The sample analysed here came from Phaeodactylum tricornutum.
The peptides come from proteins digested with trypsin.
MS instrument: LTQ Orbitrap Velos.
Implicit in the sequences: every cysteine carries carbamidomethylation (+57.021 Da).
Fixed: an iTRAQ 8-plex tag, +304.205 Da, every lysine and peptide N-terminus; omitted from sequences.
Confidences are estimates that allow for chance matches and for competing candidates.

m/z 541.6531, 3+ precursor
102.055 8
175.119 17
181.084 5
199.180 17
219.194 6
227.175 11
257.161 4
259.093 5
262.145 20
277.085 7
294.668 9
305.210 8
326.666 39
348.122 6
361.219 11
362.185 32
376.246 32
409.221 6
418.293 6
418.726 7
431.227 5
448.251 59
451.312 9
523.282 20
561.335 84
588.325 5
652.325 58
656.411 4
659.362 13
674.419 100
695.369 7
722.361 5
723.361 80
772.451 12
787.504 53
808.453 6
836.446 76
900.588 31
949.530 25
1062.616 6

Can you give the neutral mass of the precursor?
The neutral mass is 1621.937 Da, from (m/z − 1.00728) × 3.

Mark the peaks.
{"674.42": "y6", "561.34": "y5", "723.36": "b4", "836.45": "b5", "448.25": "y4", "652.33": "b3", "787.50": "y7", "376.25": "b1", "900.59": "y8", "949.53": "b6", "523.28": "b2", "199.18": "int(LI-CO)", "175.12": "y1", "659.36": "b4-CH4SO", "772.45": "b5-CH4SO", "227.18": "int(LI)", "361.22": "y3", "305.21": "intact tag", "102.06": "imm E", "277.09": "int(M[+15.9949]E)", "695.37": "a4", "1062.62": "b7", "808.45": "a5", "348.12": "int(M[+15.9949]EA)", "588.33": "b3-CH4SO", "431.23": "y4-NH3", "257.16": "y2-NH3", "656.41": "y6-H2O"}

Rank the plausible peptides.
1. AM[+15.9949]EALILLSSVR (0.99)

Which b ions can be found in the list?
b1, b2, b3, b4, b5, b6 and b7.